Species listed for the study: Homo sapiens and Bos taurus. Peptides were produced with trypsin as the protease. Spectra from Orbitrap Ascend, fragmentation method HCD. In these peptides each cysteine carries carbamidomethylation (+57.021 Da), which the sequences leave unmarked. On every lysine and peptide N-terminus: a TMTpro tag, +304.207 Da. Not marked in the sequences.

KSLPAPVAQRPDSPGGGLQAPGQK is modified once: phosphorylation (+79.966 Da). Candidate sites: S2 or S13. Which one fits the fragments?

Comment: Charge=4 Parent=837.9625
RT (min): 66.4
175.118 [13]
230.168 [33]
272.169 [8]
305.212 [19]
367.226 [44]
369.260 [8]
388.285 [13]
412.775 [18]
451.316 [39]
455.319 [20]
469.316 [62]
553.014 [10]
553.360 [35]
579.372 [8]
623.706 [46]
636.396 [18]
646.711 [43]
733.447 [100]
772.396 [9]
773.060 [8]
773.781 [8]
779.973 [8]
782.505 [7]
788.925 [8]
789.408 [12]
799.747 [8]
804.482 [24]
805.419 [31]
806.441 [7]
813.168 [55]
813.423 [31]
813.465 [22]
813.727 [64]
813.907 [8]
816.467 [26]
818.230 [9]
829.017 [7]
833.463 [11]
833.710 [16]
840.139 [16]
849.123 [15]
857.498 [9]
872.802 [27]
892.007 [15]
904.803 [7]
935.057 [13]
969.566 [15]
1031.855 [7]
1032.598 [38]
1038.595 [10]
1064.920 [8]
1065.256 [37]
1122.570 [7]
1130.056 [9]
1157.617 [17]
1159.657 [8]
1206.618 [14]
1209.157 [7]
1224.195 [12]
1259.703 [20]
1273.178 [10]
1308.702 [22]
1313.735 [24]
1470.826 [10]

The modified site is S13, giving KSLPAPVAQRPDS(ph)PGGGLQAPGQK. Agreement with b3^2 at 469.316, b5^2 at 553.360 and b12^3 at 623.706 is found for S13 but not for S2.

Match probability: 0.99
Identified fragments:
- y4, 733.447
- b3^2, 469.316
- b12^3, 623.706
- y4^2, 367.226
- y1, 451.316
- b5^2, 553.360
- b20^3, 872.802
- y5, 804.482
- y11, 1313.735
- b20^2, 1308.702
- precursor-H3PO4^4, 813.465
- b20-H3PO4^2, 1259.703
- intact tag, 305.212
- b2^2, 412.775
- y3, 636.396
- y21-H3PO4^2, 1157.617
- precursor-NH3^4, 833.710
- b19^3, 849.123
- b13-H3PO4^2, 969.566
- y21^2, 1206.618
- b12^2, 935.057
- b19-H3PO4^2, 1224.195
- precursor-H2O^4, 833.463
- b10^3, 553.014
- b19^2, 1273.178
- y20^3, 772.396
- y9, 1159.657
- b1^2, 369.260
- y2, 579.372
- b10^2, 829.017
- b18^2, 1209.157
- y19^2, 1122.570
- b18^3, 806.441